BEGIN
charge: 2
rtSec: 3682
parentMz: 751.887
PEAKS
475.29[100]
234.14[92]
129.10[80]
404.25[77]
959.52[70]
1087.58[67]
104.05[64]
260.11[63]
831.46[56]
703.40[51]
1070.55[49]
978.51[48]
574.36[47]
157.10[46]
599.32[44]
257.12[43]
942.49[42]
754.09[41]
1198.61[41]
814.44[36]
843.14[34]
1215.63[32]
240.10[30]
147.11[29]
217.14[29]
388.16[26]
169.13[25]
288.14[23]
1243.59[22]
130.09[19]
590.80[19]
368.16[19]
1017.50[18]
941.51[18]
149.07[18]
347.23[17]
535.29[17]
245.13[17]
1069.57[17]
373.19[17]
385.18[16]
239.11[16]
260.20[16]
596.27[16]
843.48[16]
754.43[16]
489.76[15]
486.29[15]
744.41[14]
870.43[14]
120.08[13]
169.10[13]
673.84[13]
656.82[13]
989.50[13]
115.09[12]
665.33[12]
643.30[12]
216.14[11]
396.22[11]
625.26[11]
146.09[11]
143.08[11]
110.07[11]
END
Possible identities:
  [Carbamyl]-LMQQQQEVAGLSK (0.99)
Share of listed intensity explained: 68%
Backbone bonds with an ion: 12 of 12
Taxon: Homo sapiens
Residues the ladder does not order: none
Peak identities: 147.11 is y1 +K | 234.14 is y2 +S | 347.23 is y3 +L | 404.25 is y4 +G | 475.29 is y5 +A | 574.36 is y6 +V | 703.40 is y7 +E | 831.46 is y8 +Q | 959.52 is y9 +Q | 1087.58 is y10 +Q | 1215.63 is y11 +Q | 673.84 is y12 2+ +M | 157.10 is b1 +[Carbamyl]-L | 288.14 is b2 +M | 130.09 is y1-NH3 | 216.14 is y2-H2O | 814.44 is y8-NH3 | 941.51 is y9-H2O | 942.49 is y9-NH3 | 1069.57 is y10-H2O | 1070.55 is y10-NH3 | 535.29 is y10-H2O 2+ | 1198.61 is y11-NH3 | 599.32 is y11-H2O 2+ | 665.33 is y12-NH3 2+ | 129.10 is a1 | 257.12 is internal-QQ | 260.11 is internal-MQ | 385.18 is internal-QQQ | 388.16 is internal-MQQ | 104.05 is imm(M)

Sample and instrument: Material from Homo sapiens was analysed. Sample conditions: strain: U2OS; treatment: untreated; time: 0 h; extract: His10-SUMO-2 conjugate purification (denaturing). The enzyme used for digestion was trypsin. The spectra were recorded with HCD fragmentation.